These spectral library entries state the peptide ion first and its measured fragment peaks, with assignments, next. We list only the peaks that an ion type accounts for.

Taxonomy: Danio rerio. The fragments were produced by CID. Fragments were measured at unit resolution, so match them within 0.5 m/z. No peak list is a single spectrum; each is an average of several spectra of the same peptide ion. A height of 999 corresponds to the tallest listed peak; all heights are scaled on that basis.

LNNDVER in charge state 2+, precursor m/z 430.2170
#1 [175.00]=141 (y1)
#2 [211.00]=150 (b2-NH3)
#3 [228.00]=328 (b2)
#4 [304.20]=304 (y2)
#5 [324.20]=28 (b3-H2O)
#6 [342.20]=44 (b3)
#7 [385.20]=27 (y3-H2O)
#8 [403.20]=299 (y3)
#9 [421.20]=244 (parent-H2O²⁺)
#10 [440.20]=73 (b4-NH3)
#11 [457.20]=116 (b4)
#12 [518.20]=223 (y4)
#13 [519.20]=63 (y4+i)
#14 [539.20]=48 (b5-NH3)
#15 [556.20]=32 (b5)
#16 [632.40]=999 (y5)
#17 [633.40]=309 (y5+i)
#18 [668.20]=27 (b6-NH3)
#19 [685.40]=34 (b6)
#20 [746.40]=205 (y6)
#21 [747.40]=72 (y6+i)
Estimated confidence: 99%

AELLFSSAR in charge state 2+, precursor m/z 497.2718
#1 [173.00]=90 (a2)
#2 [201.00]=184 (b2)
#3 [314.40]=178 (b3)
#4 [333.20]=159 (y3)
#5 [409.20]=58 (b4-H2O)
#6 [420.20]=443 (y4)
#7 [421.40]=60 (y4+i)
#8 [427.40]=285 (b4)
#9 [428.40]=72 (b4+i)
#10 [488.40]=185 (parent-H2O²⁺)
#11 [556.40]=65 (b5-H2O)
#12 [567.40]=999 (y5)
#13 [568.40]=266 (y5+i)
#14 [574.40]=215 (b5)
#15 [575.40]=62 (b5+i)
#16 [661.40]=124 (b6)
#17 [680.40]=322 (y6)
#18 [681.60]=139 (y6+i)
#19 [793.40]=341 (y7)
Estimated confidence: 99%

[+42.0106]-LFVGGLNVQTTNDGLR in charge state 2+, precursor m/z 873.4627
#1 [345.40]=259 (y3)
#2 [516.20]=255 (b5)
#3 [574.40]=290 (y5)
#4 [629.40]=304 (b6)
#5 [675.40]=428 (y6)
#6 [722.40]=349 (y14²⁺)
#7 [743.40]=224 (b7)
#8 [776.40]=862 (y7)
#9 [777.40]=513 (y7+i)
#10 [842.60]=999 (b8)
#11 [843.60]=603 (b8+i)
#12 [864.40]=740 (parent-H2O²⁺)
#13 [865.40]=919 (parent-NH3²⁺)
#14 [904.40]=751 (y8)
#15 [905.60]=428 (y8+i)
#16 [970.60]=224 (b9)
#17 [1003.60]=618 (y9)
#18 [1004.60]=264 (y9+i)
#19 [1117.60]=728 (y10)
#20 [1118.60]=314 (y10+i)
#21 [1344.80]=381 (y13)
#22 [1443.80]=271 (y14)
Estimated confidence: 99%

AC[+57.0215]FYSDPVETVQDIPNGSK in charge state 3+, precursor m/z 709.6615
#1 [502.20]=999 (y5)
#2 [503.20]=311 (y5+i)
#3 [542.20]=120 (b4)
#4 [615.40]=184 (y6)
#5 [626.20]=679 (b11-H2O²⁺)
#6 [635.20]=419 (b11²⁺)
#7 [692.80]=226 (y13²⁺)
#8 [703.60]=695 (parent-H2O³⁺)
#9 [730.40]=204 (y7)
#10 [744.40]=252 (b6)
#11 [756.80]=198 (b13²⁺)
#12 [813.80]=450 (b14²⁺)
#13 [841.40]=143 (b7 or y8-NH3)
#14 [858.40]=660 (y8)
#15 [859.40]=345 (y8+i)
#16 [875.00]=120 (y16²⁺)
#17 [938.60]=92 (b17-H2O²⁺)
#18 [940.40]=99 (b8)
#19 [948.40]=145 (y17²⁺)
#20 [1269.60]=127 (b11)
#21 [1270.40]=98 (b11+i)
#22 [1512.60]=109 (b13)
#23 [1513.40]=104 (b13+i)
Estimated confidence: 99%

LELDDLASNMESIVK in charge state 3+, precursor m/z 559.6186
#1 [386.20]=108 (b7²⁺)
#2 [410.60]=77 (y7²⁺)
#3 [429.20]=194 (b8²⁺ or y4-NH3)
#4 [454.20]=258 (y8²⁺)
#5 [489.80]=104 (y9²⁺)
#6 [537.20]=71 (y10-H2O²⁺)
#7 [551.80]=255 (b10²⁺)
#8 [553.60]=999 (parent-H2O³⁺)
#9 [568.20]=73 (b5-H2O)
#10 [575.40]=519 (y5)
#11 [576.40]=165 (y5+i)
#12 [616.20]=91 (b11²⁺)
#13 [681.40]=82 (b6-H2O)
#14 [699.40]=391 (b6)
#15 [700.40]=180 (b6+i)
#16 [706.40]=236 (y6)
#17 [707.40]=345 (b13-H2O²⁺)
#18 [716.80]=112 (b13²⁺)
#19 [717.80]=133 (y13²⁺)
#20 [752.40]=73 (b7-H2O)
#21 [766.00]=321 (b14²⁺)
#22 [770.40]=269 (b7)
#23 [771.40]=136 (b7+i)
#24 [820.40]=133 (y7)
#25 [907.40]=113 (y8)
#26 [971.40]=171 (b9)
#27 [972.40]=93 (b9+i)
Estimated confidence: 99%